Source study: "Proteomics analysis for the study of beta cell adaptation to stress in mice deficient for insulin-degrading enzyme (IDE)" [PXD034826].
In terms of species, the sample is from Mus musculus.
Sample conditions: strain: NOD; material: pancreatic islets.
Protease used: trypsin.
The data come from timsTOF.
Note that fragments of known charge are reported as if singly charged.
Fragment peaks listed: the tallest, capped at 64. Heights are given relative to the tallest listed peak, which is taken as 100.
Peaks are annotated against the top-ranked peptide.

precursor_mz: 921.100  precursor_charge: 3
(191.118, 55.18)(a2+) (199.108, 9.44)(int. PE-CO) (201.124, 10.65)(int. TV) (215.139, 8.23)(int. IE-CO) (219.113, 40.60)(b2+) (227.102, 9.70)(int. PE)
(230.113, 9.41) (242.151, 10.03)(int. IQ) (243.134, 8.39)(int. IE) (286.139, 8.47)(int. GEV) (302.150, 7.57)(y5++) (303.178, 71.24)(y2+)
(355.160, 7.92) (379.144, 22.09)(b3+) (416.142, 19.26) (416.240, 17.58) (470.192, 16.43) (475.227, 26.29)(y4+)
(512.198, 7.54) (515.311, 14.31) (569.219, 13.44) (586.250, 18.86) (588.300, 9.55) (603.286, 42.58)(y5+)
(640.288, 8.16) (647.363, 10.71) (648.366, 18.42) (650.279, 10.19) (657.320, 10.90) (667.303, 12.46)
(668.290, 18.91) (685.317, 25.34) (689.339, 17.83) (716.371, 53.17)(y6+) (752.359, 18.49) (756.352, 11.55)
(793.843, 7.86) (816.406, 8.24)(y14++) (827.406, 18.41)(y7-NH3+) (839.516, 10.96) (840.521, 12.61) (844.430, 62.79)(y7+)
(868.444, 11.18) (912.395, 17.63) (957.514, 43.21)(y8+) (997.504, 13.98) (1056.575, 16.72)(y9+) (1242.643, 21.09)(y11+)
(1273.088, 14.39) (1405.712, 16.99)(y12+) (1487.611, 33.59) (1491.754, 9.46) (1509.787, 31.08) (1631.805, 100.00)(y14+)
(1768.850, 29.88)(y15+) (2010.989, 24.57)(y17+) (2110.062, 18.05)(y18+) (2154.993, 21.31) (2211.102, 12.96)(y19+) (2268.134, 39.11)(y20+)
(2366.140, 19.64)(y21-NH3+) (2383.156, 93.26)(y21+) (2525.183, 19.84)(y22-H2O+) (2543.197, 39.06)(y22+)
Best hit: FAC(+57.02)N(+0.98)GTVIEHPEYGEVIQLQGDQR
ID confidence: strong
Mods: carbamidomethylation on C3 and deamidation on N4 | Formula: C119H181N33O41S | Monoisotopic mass: 2760.2813 Da | Share of listed intensity explained: 67% | Bond coverage: 17 of 23 | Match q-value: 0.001 | Stretches of unproven order: F1-A2, I8-E9, P11-E12, G14-E15, G21-D22, Q23-R24